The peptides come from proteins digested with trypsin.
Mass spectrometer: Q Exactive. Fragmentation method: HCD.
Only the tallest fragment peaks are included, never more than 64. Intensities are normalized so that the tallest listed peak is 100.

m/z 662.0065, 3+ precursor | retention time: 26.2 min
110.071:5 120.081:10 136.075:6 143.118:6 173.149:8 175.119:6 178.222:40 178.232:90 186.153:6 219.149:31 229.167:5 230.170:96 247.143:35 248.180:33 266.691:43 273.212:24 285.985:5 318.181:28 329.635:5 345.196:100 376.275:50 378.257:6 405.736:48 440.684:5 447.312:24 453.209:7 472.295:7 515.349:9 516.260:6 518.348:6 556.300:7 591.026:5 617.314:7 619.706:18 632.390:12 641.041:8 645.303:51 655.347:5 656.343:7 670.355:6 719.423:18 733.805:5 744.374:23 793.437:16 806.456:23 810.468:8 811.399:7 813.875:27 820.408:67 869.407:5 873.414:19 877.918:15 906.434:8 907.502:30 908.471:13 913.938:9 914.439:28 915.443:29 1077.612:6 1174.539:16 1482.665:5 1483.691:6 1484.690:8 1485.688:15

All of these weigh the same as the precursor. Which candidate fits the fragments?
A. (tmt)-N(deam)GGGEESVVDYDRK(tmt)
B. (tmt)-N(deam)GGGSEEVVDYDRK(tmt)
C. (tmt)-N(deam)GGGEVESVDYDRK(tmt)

Candidate C. Matched b and y ions: 10 for A, 8 for B and 13 for C.

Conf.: 0.99
Identified fragments: 136.075 (Imm-Y), 230.170 (whole tag), 266.691 (y2^2+), 345.196 (b1), 376.275 (y1), 405.736 (y4^2+), 515.349 (y2-NH3), 516.260 (b4), 556.300 (y7^2+), 645.303 (b5), 670.355 (y9^2+), 744.374 (b6), 793.437 (y4-NH3), 810.468 (y4), 811.399 (y13-H2O^2+), 820.408 (y13^2+), 873.414 (b7), 908.471 (y5-NH3), 1174.539 (b10)